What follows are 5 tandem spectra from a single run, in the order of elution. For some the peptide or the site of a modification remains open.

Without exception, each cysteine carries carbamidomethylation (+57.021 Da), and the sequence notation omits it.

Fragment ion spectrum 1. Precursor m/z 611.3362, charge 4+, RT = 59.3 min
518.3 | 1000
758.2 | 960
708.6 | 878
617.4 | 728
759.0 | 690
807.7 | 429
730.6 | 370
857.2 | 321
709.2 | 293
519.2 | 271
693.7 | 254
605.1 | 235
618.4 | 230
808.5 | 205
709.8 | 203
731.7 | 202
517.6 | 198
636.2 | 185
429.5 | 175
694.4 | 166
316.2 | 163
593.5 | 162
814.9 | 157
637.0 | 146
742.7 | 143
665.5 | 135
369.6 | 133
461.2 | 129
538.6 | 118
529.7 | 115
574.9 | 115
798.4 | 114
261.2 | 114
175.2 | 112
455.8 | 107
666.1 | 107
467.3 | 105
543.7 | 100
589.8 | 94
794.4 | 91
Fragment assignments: 175.2 -> y1 +R; 461.2 -> y4 +GQT; 518.3 -> y5 +G; 617.4 -> y6 +V; 730.6 -> y7 +L; 636.2 -> b13²⁺; 693.7 -> b14²⁺ +D; 758.2 -> b15²⁺ +E; 807.7 -> b16²⁺ +V; 857.2 -> b17²⁺ +V; 798.4 -> b16-H2O²⁺; 519.2 -> y5 iso1; 618.4 -> y6 iso1; 731.7 -> y7 iso1
Likeliest peptide: KALKDAGVSASEIDEVVLVGGQTR
Reliability: fairly high, 90%
Calculated monoisotopic mass: 2441.3126 Da; Cleavages seen: 9 of 23; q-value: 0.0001

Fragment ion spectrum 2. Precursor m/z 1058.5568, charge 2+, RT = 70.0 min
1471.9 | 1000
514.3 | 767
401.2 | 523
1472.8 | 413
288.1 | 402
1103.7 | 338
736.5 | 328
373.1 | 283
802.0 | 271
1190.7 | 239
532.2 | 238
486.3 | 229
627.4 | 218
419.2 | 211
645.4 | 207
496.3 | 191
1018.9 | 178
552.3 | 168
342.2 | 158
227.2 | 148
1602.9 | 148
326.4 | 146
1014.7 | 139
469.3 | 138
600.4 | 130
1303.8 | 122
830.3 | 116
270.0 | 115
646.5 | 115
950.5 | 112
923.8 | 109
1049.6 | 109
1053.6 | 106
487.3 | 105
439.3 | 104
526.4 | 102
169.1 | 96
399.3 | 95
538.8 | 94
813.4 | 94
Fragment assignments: 1103.7 -> y10; 552.3 -> y10²⁺; 1190.7 -> y11 +S; 1303.8 -> y12 +L; 1471.9 -> y14 +PA; 736.5 -> y14²⁺; 1602.9 -> y15 +M; 802.0 -> y15²⁺; 288.1 -> b3 +ATD; 401.2 -> b4 +I; 514.3 -> b5 +L; 813.4 -> b8 +MPA; 270.0 -> b3-H2O; 496.3 -> b5-H2O; 373.1 -> a4; 486.3 -> a5; 627.4 -> b6-H2O or y6-H2O; 645.4 -> b6 or y6; 1049.6 -> p-H2O²⁺; 1472.8 -> y14 iso1
Likeliest peptide: ATDILMPALSPTMEEGKLAK
Reliability: fairly high, 90%
Calculated monoisotopic mass: 2115.0956 Da; Cleavages seen: 7 of 19; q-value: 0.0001

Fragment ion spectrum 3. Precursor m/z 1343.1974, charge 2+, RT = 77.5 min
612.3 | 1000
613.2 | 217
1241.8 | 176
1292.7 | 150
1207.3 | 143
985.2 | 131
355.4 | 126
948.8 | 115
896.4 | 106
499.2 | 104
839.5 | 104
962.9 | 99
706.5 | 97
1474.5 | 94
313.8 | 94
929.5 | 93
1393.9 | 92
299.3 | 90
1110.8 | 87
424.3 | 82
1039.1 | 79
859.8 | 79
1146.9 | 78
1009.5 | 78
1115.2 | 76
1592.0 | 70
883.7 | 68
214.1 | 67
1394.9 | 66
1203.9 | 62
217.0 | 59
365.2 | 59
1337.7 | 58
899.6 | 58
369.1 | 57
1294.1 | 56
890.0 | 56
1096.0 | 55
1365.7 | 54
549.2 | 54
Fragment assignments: 1292.7 -> y14; 499.2 -> b5; 839.5 -> b9; 1393.9 -> b15; 1592.0 -> b17 +PT; 214.1 -> a3; 1365.7 -> a15; 1394.9 -> b15 iso1
Likeliest peptide: LGATRPGDADGLGVIPTPEQGVPPAGSGV
Reliability: low, 60%

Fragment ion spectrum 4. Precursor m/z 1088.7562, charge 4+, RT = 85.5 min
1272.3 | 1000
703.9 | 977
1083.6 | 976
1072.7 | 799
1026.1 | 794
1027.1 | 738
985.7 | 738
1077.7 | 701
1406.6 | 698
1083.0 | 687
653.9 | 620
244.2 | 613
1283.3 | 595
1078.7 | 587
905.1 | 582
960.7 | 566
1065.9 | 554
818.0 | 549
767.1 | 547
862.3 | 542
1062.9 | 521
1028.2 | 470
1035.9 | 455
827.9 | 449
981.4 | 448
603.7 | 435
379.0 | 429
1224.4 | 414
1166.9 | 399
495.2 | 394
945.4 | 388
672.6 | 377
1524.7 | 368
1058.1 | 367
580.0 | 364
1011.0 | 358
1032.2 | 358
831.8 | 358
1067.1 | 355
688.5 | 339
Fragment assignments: no assignments
Likeliest peptide: no reliable match

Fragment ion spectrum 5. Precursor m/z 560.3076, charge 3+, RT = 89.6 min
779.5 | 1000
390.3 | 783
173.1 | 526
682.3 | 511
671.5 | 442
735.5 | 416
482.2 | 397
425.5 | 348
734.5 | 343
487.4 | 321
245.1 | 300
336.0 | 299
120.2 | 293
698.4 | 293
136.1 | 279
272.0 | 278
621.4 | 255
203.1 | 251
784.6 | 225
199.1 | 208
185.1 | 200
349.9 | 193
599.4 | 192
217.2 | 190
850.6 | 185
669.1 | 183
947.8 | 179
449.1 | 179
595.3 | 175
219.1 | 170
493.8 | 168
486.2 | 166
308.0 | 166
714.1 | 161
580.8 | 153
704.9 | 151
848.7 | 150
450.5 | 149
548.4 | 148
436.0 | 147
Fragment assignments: 425.5 -> y3 +YDK; 482.2 -> y4 +G; 595.3 -> y5 +I; 682.3 -> y6 +S; 779.5 -> y7 +P; 390.3 -> y7²⁺; 850.6 -> y8 +A; 599.4 -> b12²⁺; 245.1 -> y2-NH3; 698.4 -> b7-H2O; 173.1 -> a2; 136.1 -> imm. Y
Likeliest peptide: SLMLVTALAPSIGYDK
Reliability: fairly high, 90%
Calculated monoisotopic mass: 1677.9011 Da; Cleavages seen: 6 of 15; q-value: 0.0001

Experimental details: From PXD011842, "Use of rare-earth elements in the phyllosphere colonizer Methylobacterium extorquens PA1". The sample under study is from Methylorubrum extorquens PA1. The sample: strain: PA1; material: bacterial cells; setting: in planta (Arabidopsis thaliana phyllosphere). Peptides were produced with trypsin as the protease. Instrument = Orbitrap Fusion; fragmentation = HCD. Fragment m/z values are accurate only to about 0.5.